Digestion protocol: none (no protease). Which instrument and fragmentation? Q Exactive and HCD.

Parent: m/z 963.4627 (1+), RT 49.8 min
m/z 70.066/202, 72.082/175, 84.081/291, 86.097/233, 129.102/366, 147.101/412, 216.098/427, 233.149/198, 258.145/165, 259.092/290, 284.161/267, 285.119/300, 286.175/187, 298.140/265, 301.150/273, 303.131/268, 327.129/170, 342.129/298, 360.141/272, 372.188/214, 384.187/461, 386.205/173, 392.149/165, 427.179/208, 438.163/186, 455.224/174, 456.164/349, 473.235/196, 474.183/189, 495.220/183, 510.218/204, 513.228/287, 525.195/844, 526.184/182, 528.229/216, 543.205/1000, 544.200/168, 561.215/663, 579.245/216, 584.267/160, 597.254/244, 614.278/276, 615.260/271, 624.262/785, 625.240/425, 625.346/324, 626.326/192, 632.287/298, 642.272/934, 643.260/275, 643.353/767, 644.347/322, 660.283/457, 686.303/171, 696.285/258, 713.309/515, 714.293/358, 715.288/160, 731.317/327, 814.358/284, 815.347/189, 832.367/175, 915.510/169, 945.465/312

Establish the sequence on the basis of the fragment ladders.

Precursor record: m/z 963.4627 | charge 1+ | neutral mass 962.455 Da.

b series, N-terminal end first, starting from the mass of a proton (1.007):
b2 259.092: +258.085 = possibly E + E
b3 360.141: +101.049 = T
b4 474.183: +114.042 = N
b5 561.215: +87.032 = S
b6 660.283: +99.068 = V
b7 731.317: +71.034 = A
b8 832.367: +101.050 = T
Delta mass, final b ion to full peptide (MH+ minus water): 113.09 = L/I

These singly charged ions give only part of the sequence: [258.085 Da]TNSVATL. Each L may be isoleucine.

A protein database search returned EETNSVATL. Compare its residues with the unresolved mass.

258.085 Da is EE, whose residues add up to 258.085.
The peptide's calculated mass is 962.456 Da.

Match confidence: very strong, 99%
Fragment assignments:
immonium V 72.08
immonium L/I 86.10
y2 233.15
internal-SVA 258.15
b2 259.09
internal-TNS-H2O 285.12
y3-H2O 286.18
internal-NSV 301.15
internal-TNS 303.13
b3 360.14
internal-NSVA 372.19
b4 474.18
b5-H2O 543.21
b5 561.22
a6 632.29
b6-H2O 642.27
b6-NH3 643.26
b6 660.28
b7-H2O 713.31
b7-NH3 714.29
b7 731.32
b8-H2O 814.36
b8-NH3 815.35
b8 832.37